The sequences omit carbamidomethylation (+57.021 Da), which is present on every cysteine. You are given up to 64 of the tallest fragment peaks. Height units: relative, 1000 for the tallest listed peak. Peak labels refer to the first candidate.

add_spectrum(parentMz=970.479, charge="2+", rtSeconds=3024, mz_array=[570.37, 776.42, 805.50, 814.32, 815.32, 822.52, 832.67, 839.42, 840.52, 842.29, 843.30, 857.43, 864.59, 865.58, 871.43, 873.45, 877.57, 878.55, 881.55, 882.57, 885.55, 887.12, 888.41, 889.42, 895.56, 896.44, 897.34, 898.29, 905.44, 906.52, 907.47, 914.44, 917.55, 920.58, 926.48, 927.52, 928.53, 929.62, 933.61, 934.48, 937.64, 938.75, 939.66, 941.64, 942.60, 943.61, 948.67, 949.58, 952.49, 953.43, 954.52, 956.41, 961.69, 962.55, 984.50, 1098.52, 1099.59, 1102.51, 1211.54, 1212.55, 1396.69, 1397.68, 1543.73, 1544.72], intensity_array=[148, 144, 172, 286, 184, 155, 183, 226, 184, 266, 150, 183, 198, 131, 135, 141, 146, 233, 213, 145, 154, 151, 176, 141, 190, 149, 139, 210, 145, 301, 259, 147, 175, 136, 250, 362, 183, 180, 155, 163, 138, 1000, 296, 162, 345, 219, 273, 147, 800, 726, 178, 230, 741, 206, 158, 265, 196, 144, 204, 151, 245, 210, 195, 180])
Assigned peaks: 570.37 [y4] | 814.32 [y6] | 815.32 [y6 13C] | 864.59 [y15²⁺] | 927.52 [y7] | 928.53 [y7 13C] | 956.41 [b9] | 961.69 [parent-H2O²⁺] | 984.50 [y8] | 1098.52 [y9] | 1099.59 [y9 13C] | 1211.54 [y10] | 1212.55 [y10 13C] | 1396.69 [y12] | 1397.68 [y12 13C] | 1543.73 [y13] | 1544.72 [y13 13C]
Interpretation: PDAIFGQLNGIDEYLM[Oxidation]K
ID confidence: 99%
Bond coverage: 9 of 16 | Precursor neutral mass: 1938.943 Da | Specificity: one end was not made by the enzyme | Order not shown by the fragments: P1-D2, A3-I4, G6-Q7, D12-E13, Y14-K17

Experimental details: Sample details: run type: standard; material: synthetic tryptic peptide pool. MS/MS on Orbitrap Fusion ETD, fragmentation by CID. Fragments were measured at unit resolution, so match them within 0.5 m/z. Source: synthetic peptides.